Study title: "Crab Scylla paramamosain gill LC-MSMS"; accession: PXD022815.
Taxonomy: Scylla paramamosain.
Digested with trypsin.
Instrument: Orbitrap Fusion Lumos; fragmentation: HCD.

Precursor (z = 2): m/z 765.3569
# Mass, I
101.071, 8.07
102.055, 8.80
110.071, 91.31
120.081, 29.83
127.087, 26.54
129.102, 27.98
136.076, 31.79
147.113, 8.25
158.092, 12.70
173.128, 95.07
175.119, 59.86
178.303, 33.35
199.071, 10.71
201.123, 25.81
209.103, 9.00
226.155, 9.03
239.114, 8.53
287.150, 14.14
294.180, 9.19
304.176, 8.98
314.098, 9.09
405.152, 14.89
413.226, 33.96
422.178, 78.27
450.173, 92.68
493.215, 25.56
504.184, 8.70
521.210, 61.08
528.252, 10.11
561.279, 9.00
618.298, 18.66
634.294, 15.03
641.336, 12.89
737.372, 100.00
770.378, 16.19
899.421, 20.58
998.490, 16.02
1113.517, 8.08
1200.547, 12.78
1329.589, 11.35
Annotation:
175.119 → y1
413.226 → y3
528.252 → y4
641.336 → y5
770.378 → y6
899.421 → y7
998.490 → y8
1113.517 → y9
1200.547 → y10
1329.589 → y11
201.123 → b2
158.092 → y1-NH3
173.128 → a2
102.055 → immonium E
110.071 → immonium H
Assignment: SIESDVEEIDTHR
Confidence in the match: high, 99%
Close rivals: n/a
Elemental formula: C62H100N18O27; Share of listed intensity explained: 39%; Bond coverage: 10 of 12; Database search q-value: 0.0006; Protein's organism: Scylla paramamosain; Measured neutral mass: 1528.699 Da; Peptide ends: one end was not made by the enzyme